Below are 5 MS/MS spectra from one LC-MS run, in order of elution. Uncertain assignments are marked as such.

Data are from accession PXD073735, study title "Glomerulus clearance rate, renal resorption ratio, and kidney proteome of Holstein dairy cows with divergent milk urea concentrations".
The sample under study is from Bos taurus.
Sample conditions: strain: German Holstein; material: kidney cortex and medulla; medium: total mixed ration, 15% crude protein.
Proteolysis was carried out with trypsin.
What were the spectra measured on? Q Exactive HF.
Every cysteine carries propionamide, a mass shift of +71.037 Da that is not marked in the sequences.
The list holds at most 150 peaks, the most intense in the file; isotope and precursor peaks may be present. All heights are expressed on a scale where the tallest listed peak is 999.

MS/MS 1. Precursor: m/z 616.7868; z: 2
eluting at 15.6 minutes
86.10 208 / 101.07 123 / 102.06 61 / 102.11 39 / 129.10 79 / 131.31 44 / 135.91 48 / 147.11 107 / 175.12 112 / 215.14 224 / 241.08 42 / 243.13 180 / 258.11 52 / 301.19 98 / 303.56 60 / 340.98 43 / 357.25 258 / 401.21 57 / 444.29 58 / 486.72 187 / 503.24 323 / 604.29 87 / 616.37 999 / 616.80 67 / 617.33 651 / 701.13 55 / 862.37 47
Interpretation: LEQEETPGSDK, 0.90
Chemical formula: C50H81N13O23 | Species: Bos taurus
What each peak is:
86.10: imm. L/I
101.07: imm. Q
102.06: imm. E
129.10: y1-H2O
147.11: y1
215.14: a2
243.13: b2
258.11: internal-EQ
486.72: y9-H2O(2+)
503.24: y5
604.29: y6
862.37: y8

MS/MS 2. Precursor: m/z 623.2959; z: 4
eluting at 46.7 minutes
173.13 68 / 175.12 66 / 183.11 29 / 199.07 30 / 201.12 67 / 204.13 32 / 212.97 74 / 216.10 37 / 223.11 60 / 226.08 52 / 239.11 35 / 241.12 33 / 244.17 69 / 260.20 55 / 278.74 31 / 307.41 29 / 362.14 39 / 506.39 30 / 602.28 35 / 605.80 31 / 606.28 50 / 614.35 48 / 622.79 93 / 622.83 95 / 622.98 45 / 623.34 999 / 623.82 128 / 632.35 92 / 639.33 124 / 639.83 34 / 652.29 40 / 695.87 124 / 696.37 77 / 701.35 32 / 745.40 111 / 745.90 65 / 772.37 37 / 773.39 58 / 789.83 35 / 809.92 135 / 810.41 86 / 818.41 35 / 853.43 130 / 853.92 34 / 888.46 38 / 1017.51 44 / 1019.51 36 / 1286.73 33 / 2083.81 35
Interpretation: unassigned

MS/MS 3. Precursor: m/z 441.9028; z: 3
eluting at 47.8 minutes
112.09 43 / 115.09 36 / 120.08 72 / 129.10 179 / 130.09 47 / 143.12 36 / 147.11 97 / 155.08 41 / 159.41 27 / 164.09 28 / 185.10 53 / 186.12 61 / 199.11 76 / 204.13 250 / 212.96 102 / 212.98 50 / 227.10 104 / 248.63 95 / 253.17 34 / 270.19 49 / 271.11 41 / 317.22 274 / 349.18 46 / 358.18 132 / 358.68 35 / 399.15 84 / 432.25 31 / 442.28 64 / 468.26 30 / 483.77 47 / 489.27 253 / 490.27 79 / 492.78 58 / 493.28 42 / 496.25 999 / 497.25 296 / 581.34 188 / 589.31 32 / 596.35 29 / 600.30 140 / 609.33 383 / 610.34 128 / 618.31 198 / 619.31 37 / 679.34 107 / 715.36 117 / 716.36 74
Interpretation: no reliable match

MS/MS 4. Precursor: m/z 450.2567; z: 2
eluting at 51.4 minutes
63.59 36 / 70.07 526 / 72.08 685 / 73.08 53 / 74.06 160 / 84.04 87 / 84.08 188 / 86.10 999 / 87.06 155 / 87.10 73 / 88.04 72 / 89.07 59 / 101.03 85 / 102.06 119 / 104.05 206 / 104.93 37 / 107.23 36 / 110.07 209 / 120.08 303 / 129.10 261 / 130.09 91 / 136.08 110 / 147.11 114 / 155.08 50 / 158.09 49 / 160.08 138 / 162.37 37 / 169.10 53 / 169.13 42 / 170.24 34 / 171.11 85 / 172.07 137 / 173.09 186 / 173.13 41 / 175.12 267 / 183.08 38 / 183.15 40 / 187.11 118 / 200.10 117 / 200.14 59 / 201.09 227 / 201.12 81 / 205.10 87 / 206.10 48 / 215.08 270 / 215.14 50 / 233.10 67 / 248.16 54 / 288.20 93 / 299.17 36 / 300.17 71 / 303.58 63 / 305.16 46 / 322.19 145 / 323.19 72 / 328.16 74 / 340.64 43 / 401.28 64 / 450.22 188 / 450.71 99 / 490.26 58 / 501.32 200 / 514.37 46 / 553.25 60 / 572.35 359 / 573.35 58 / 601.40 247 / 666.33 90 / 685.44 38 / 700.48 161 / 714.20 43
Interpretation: no confident match

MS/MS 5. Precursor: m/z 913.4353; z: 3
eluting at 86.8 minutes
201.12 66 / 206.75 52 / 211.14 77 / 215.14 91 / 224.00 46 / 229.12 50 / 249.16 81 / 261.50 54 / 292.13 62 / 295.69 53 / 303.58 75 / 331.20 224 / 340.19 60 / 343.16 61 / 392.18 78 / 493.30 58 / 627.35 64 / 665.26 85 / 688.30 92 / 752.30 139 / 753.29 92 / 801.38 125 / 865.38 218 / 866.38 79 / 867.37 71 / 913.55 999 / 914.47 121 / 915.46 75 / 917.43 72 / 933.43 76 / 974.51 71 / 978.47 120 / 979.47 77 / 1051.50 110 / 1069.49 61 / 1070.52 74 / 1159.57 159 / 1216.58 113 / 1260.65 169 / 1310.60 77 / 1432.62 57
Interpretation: no confident match